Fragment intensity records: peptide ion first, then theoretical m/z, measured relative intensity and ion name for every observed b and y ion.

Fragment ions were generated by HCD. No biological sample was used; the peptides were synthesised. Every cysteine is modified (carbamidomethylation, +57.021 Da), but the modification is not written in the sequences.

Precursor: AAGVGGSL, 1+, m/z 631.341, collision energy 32
132.102=7 [y1], 143.081=15 [b2], 200.103=100 [b3], 219.134=28 [y2], 276.155=12 [y3], 299.171=47 [b4], 333.177=24 [y4], 356.193=21 [b5],
413.214=12 [b6], 432.245=21 [y5], 489.267=27 [y6], 500.246=16 [b7], 560.304=9 [y7]

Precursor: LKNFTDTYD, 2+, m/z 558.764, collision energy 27
134.045=64 [y1], 242.186=24 [b2], 297.108=100 [y2], 356.229=9 [b3], 360.190=2 [b6++], 398.156=11 [y3], 410.714=22 [b7++], 492.245=7 [b8++],
502.222=5 [y8++], 503.298=15 [b4], 513.183=7 [y4], 604.345=16 [b5], 614.230=9 [y5], 719.372=24 [b6], 761.299=2 [y6], 820.420=87 [b7],
875.342=4 [y7], 983.483=18 [b8], 1003.437=13 [y8]

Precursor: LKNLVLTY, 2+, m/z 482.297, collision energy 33
182.081=100 [y1], 242.186=10 [b2], 283.129=87 [y2], 356.229=12 [b3], 391.760=3 [b7++], 396.213=3 [y3], 469.313=16 [b4], 568.382=35 [b5],
681.466=21 [b6], 782.513=8 [b7], 850.503=4 [y7]

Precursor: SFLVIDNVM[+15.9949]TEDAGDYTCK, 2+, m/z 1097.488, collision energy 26
235.108=38 [b2], 307.143=15 [y2], 348.192=100 [b3], 408.191=22 [y3], 447.260=72 [b4], 560.344=12 [b5], 571.254=17 [y4], 686.281=5 [y5],
743.303=31 [y6], 789.414=5 [b7], 814.340=19 [y7], 874.361=18 [y15++], 888.483=21 [b8], 923.895=6 [y16++], 929.367=24 [y8], 1058.410=19 [y9],
1159.457=42 [y10], 1306.493=64 [y11], 1405.561=22 [y12], 1519.604=20 [y13], 1634.631=39 [y14], 1747.715=20 [y15]

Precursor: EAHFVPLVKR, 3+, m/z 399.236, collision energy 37
175.119=100 [y1], 201.645=2 [y3++], 243.111=1 [b4++], 303.214=37 [y2], 306.713=14 [y5++], 338.146=45 [b3], 402.282=77 [y3], 485.214=24 [b4],
515.366=38 [y4], 584.283=22 [b5], 612.419=38 [y5], 711.488=4 [y6], 794.420=1 [b7], 858.556=5 [y7]

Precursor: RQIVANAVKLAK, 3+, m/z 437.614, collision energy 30
147.113=46 [y1], 218.150=15 [y2], 230.168=2 [y4++], 249.163=15 [b4++], 279.702=5 [y5++], 284.682=4 [b5++], 285.167=27 [b2], 315.221=8 [y6++],
331.234=25 [y3], 341.703=5 [b6++], 372.242=8 [y7++], 377.222=10 [b7++], 398.251=100 [b3], 407.761=5 [y8++], 459.329=34 [y4], 497.319=60 [b4],
558.397=28 [y5], 568.357=43 [b5], 582.864=5 [b11++], 629.434=25 [y6], 682.399=29 [b6], 743.477=16 [y7], 753.437=18 [b7], 814.515=15 [y8],
852.505=12 [b8]